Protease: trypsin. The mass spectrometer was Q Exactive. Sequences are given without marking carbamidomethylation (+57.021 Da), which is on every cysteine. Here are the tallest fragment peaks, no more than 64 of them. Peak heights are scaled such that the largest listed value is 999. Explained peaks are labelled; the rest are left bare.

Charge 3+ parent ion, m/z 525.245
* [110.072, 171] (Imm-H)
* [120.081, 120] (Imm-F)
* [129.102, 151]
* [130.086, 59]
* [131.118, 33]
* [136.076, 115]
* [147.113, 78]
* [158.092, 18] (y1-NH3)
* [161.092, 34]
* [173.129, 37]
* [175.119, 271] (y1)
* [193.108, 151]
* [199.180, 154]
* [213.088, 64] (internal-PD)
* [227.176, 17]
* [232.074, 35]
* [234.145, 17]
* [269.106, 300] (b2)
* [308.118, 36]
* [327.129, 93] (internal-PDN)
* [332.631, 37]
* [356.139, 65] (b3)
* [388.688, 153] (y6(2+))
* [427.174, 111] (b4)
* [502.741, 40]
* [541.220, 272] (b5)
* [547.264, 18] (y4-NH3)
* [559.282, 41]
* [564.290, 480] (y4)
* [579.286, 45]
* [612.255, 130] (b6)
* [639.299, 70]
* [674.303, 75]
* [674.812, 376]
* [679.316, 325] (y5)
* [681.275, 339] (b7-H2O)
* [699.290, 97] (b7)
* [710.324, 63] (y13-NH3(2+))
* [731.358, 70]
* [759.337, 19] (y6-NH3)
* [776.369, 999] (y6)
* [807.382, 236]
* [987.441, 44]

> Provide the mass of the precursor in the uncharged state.
Applying (m/z − 1.00728) × 3 yields 1572.713 Da.

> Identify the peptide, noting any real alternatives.
HMSANASVPDNFQR (0.99)

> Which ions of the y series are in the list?
y1, y4, y5 and y6.

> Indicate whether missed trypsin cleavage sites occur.
Zero.

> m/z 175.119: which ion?
Ion: y1. m/z: 175.119. Corresponds to the last residue (R), charge 1+.

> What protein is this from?
DnaJ homolog subfamily C GRV2 (GRV2, F4IVL6), residues 798 to 811; it is shared, with other genes numbering 4.